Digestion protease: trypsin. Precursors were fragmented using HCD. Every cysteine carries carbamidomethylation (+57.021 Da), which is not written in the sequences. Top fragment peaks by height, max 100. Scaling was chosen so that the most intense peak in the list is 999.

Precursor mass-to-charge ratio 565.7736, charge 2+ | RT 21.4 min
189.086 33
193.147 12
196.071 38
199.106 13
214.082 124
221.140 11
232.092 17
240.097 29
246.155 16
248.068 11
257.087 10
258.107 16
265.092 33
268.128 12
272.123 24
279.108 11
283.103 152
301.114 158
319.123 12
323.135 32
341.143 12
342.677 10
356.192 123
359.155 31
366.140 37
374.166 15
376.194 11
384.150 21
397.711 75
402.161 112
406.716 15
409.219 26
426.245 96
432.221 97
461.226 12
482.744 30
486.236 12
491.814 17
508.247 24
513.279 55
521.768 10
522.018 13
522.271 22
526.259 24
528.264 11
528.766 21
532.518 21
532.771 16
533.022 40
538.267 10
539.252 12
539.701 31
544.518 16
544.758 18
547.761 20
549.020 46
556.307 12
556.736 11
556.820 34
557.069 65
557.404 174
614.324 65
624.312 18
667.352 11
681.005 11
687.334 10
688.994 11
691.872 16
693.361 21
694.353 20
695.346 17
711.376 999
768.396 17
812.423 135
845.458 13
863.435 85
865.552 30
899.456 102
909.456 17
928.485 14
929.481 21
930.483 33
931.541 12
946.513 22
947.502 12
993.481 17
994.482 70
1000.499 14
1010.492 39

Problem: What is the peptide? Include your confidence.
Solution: (+43.01)-STSTPTSPGPR
Estimated confidence: 0.99
Could also be: -

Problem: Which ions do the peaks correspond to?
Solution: int(TS) at 189.086 | int(TP) at 199.106 | b2-H2O at 214.082 | b2 at 232.092 | b3-H2O at 301.114 | b3 at 319.123 | y7 2+ at 356.192 | y8-H2O 2+ at 397.711 | b4-H2O at 402.161 | y8 2+ at 406.716 | y4-NH3 at 409.219 | y4 at 426.245 | y5 at 513.279 | y6 at 614.324 | y7-H2O at 693.361 | y7-NH3 at 694.353 | y7 at 711.376 | y8 at 812.423 | y9 at 899.456 | y10 at 1000.499

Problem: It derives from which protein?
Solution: Ataxin-2-like protein (ATXN2L, Q8WWM7), residues 678 to 688.

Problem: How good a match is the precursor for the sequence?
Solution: The expected m/z is 565.7755, making the error -3.3 ppm.

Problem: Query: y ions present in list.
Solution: y4, y5, y6, y7, y8, y9 and y10.

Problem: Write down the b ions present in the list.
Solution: b2 and b3.